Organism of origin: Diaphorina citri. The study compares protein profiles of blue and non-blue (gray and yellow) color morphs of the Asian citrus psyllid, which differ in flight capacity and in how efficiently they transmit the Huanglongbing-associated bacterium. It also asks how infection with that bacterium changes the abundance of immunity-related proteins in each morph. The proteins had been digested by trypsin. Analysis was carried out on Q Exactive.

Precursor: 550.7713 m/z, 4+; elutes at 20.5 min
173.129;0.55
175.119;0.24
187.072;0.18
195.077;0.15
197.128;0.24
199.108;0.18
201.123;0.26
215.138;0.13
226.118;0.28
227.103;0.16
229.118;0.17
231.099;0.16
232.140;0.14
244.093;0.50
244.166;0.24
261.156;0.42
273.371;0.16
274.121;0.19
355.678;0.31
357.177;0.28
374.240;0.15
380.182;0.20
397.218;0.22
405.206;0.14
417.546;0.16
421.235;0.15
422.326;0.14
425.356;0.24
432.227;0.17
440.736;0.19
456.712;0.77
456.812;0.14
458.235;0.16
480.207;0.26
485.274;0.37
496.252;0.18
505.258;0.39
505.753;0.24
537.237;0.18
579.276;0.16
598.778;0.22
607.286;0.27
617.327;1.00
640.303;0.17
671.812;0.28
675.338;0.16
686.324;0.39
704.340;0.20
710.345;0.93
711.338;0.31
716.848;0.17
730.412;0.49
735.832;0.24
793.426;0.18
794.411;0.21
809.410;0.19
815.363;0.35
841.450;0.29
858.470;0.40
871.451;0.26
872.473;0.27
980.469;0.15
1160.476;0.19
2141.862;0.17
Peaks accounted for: y2 +NK (261.16) | y3 +L (374.24) | y5 +DQ (617.33) | y6 +I (730.41) | y7 +Q (858.47) | b7 (793.43) | b7 2+ (397.22) | b8 2+ +S (440.74) | b9 2+ +E (505.26) | b11 2+ +M(ox)G (607.29) | b12 2+ +E (671.81) | b13 2+ +Q (735.83) | y4-NH3 (485.27) | y7-NH3 (841.45) | b8-NH3 2+ (432.23) | b9-H2O 2+ (496.25) | b11-NH3 2+ (598.78) | int QID (357.18)
Possible sequences:
1. KKHNDAVSEM(ox)GEQIDQLNK [very strong]
Modified residues: oxidation on M10 | Observed mass: 2199.056 Da